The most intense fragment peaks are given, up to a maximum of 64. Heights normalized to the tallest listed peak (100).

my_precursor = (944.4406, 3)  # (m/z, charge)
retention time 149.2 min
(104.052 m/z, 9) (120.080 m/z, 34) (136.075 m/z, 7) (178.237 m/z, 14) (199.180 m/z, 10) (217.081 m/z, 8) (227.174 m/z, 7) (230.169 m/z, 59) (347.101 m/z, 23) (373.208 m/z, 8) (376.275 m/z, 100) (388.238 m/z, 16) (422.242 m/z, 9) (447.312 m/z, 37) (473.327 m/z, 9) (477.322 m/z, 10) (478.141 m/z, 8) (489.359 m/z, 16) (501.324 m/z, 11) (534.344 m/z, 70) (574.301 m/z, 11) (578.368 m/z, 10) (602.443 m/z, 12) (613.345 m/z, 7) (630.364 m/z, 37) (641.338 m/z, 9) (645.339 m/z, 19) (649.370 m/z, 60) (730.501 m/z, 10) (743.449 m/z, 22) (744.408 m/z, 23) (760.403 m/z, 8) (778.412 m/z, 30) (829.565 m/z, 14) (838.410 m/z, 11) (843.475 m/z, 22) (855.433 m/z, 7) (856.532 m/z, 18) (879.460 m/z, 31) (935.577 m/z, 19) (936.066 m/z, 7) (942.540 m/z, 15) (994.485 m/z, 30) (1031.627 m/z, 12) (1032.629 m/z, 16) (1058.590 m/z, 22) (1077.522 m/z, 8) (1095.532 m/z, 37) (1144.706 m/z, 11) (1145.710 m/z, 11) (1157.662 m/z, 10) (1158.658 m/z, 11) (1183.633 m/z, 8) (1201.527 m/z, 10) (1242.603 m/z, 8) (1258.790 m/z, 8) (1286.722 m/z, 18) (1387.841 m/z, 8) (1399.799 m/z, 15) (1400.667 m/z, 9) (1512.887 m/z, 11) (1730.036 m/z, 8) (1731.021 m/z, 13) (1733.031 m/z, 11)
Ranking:
* LLNNWDVC[+57.0215]ADMVGTFTDTEDSAK[+229.1629] (confidence 99%)
Modifications: carbamidomethylation on C8 and a TMT 6/10/11-plex tag on K23 | Precursor error: +0.3 ppm | Bond coverage: 14 of 22 | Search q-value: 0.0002 | Protein's organism: Felis catus | Observed mass: 2830.300 Da
Peaks accounted for: 376.275 -> y1, 534.344 -> y3, 649.370 -> y4, 230.169 -> tag ion, 1095.532 -> y8, 447.312 -> y2, 120.080 -> imm. F, 879.460 -> y6, 994.485 -> y7, 778.412 -> y5, 347.101 -> C[+57.0215]AD internal, 838.410 -> b7-NH3, 1201.527 -> b10, 199.180 -> a2, 104.052 -> imm. M, 1400.667 -> y11, 641.338 -> b5, 217.081 -> TD internal, 478.141 -> C[+57.0215]ADM internal, 760.403 -> y5-H2O, 1242.603 -> y9, 1077.522 -> y8-H2O, 613.345 -> a5, 855.433 -> b7, 227.174 -> b2

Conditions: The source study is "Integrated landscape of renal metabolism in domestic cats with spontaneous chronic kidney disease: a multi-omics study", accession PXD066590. Organism of origin: Felis catus. Proteolysis: trypsin. Instrument | Orbitrap Fusion Lumos.